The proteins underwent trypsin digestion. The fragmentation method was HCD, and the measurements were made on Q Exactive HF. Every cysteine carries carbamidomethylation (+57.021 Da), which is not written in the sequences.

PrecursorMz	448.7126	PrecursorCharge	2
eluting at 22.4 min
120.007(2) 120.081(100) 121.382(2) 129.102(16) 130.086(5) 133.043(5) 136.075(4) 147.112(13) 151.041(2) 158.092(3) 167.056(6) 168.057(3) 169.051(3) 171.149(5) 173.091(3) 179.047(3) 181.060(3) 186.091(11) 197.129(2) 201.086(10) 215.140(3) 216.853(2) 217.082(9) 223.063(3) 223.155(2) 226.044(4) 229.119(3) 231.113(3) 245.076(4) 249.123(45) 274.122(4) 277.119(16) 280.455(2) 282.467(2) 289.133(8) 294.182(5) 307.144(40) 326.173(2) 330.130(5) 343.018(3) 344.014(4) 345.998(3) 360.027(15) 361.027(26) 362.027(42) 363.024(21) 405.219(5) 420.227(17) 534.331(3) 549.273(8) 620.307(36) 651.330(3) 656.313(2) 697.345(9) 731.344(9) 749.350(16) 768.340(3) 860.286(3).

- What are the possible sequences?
  FEAEICK
Estimated confidence: 0.99
Lower-ranked matches: -

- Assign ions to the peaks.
  120.081 is Imm-F, 249.123 is a2, 307.144 is y2, 620.307 is y5, 420.227 is y3, 749.350 is y6, 129.102 is y1-H2O, 277.119 is b2, 147.112 is y1, 201.086 is EA internal, 731.344 is y6-H2O, 549.273 is y4, 289.133 is y2-H2O, 330.130 is EAE internal, 133.043 is Imm-C(cam), 130.086 is y1-NH3, 274.122 is IC internal, 173.091 is EA-CO internal

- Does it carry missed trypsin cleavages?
  Missed cleavages: none.

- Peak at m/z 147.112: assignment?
  The m/z 147.112 peak is y1, meaning the last residue (K), charge 1+.

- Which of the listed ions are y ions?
  y1, y2, y3, y4, y5 and y6.

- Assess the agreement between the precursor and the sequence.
  With a calculated m/z of 448.7128, the error comes to -0.3 ppm.